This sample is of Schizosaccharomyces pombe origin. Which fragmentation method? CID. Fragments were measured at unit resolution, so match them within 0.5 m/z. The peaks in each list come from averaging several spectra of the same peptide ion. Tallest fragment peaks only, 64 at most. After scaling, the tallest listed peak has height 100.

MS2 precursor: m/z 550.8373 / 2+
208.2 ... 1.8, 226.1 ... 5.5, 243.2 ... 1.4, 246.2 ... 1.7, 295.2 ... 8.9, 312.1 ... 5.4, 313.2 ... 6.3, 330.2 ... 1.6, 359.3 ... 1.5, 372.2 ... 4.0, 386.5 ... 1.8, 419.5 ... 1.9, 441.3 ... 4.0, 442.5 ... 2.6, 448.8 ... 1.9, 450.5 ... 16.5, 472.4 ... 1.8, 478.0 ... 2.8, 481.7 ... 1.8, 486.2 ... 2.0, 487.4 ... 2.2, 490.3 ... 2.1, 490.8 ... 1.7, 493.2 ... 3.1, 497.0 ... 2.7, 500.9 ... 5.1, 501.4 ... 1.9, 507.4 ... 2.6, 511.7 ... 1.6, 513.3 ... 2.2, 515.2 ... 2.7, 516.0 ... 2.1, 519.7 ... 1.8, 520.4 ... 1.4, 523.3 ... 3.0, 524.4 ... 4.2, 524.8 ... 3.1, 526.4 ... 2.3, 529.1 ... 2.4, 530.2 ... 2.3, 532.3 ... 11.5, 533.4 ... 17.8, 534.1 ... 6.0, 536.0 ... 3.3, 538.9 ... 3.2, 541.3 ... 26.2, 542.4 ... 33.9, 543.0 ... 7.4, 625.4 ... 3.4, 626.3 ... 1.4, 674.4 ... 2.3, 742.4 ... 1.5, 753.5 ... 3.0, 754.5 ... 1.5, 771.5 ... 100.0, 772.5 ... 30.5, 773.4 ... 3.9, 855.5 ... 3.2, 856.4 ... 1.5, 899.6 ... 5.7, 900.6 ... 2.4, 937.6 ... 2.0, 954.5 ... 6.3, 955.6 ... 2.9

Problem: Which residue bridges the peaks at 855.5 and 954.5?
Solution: The match is valine (V): gap 99.0, residue mass 99.1.

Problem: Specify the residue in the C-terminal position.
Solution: Residue: lysine (K).

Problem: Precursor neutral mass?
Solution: 1099.660 Da, calculated as (m/z − 1.00728) × 2.

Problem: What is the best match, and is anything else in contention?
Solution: SNKPTTLLVK
How sure: 99%

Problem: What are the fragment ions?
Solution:
mz,ion
674.4,y6
771.5,y7 +P
899.6,y8 +K
450.5,y8^2
507.4,y9^2 +N
855.5,b8
954.5,b9 +V
753.5,y7-H2O
312.1,b3-H2O
313.2,b3-NH3
937.6,b9-NH3
772.5,y7 13C
856.4,b8 13C
900.6,y8 13C
955.6,b9 13C